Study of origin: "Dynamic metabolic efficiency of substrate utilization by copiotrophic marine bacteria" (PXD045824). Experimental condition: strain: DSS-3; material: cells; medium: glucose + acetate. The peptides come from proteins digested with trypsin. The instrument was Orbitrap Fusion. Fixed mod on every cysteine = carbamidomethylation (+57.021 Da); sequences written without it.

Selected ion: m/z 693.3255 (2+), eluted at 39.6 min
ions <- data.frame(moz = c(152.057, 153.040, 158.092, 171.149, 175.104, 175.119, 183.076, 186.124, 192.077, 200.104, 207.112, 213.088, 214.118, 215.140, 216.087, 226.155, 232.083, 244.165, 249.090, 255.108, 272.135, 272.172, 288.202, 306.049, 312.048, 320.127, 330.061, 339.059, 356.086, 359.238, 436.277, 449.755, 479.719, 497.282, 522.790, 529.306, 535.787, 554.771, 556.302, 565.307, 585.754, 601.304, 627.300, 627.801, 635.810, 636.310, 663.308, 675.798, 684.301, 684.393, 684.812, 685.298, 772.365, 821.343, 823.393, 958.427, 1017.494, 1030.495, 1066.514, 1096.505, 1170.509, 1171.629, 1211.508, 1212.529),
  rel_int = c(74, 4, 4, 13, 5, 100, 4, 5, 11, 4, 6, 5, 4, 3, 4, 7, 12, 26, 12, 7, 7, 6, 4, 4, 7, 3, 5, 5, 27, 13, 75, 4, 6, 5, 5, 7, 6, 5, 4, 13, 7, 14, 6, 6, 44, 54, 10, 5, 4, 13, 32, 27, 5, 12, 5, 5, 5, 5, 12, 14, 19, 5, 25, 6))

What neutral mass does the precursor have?
(m/z − 1.00728) × 2 = 1384.636 Da.

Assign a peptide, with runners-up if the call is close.
DRQYEEFKDR
Confidence: 0.98

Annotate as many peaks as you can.
175.119,y(1)
565.307,y(4)
823.393,y(6)
635.810,y(9)^2
272.135,b(2)
821.343,b(6)
1096.505,b(8)
158.092,y(1)-17
627.300,y(9)-17^2
255.108,b(2)-17
684.812,parent-17^2
627.801,y(9)-17^2+i
636.310,y(9)^2+i

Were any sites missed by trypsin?
The enzyme failed to cut after R2 and K8, giving a count of 2.

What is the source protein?
Transcription termination/antitermination protein NusA (nusA, Q5LWL2, Ruegeria pomeroyi), residues 132 to 141.

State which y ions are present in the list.
y1, y4, y6 and y9.